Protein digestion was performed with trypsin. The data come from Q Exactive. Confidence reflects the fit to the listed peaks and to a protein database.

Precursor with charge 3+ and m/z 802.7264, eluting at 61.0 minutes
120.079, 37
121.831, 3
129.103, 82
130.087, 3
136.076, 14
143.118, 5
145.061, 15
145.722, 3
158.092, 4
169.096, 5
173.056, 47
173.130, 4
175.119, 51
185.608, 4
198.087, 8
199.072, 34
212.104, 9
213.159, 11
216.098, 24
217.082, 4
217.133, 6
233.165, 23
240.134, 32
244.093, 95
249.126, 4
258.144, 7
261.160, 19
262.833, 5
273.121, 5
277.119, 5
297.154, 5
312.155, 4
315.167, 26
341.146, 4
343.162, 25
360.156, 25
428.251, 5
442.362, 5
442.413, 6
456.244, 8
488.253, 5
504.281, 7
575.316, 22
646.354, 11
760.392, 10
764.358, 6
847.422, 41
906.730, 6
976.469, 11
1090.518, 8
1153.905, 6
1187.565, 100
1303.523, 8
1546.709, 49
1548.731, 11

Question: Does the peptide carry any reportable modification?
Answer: Yes. The peptide carries the following: deamidation on N1.

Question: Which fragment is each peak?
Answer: [(175.119, "y1+ +R"), (504.281, "y4+ +LTD"), (575.316, "y5+ +A"), (646.354, "y6+ +A"), (760.392, "y7+ +N"), (847.422, "y8+ +S"), (976.469, "y9+ +E"), (1090.518, "y10+ +N"), (1187.565, "y11+ +P"), (1546.709, "y14+ +PFD"), (173.056, "b2+ +N(deam)G"), (244.093, "b3+ +A"), (343.162, "b4+ +V"), (456.244, "b5+ +L"), (158.092, "y1-NH3+"), (273.121, "y2-NH3+"), (315.167, "y6-NH3++"), (145.061, "a2+"), (216.098, "a3+"), (428.251, "a5+"), (199.072, "int(ES-H2O)"), (212.104, "int(PN)"), (213.159, "int(VL)"), (217.082, "int(ES)"), (233.165, "int(LF-CO)"), (240.134, "int(EK-H2O)"), (249.126, "int(FE-CO)"), (258.144, "int(EK)"), (261.160, "int(LF)"), (277.119, "int(FE)"), (341.146, "int(PNE)"), (360.156, "int(PFD)"), (488.253, "int(KPFD)"), (120.079, "immonium F")]

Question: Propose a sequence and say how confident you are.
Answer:
  N(deam)GAVLFEKPFDPNESNAALTDR, probability 0.95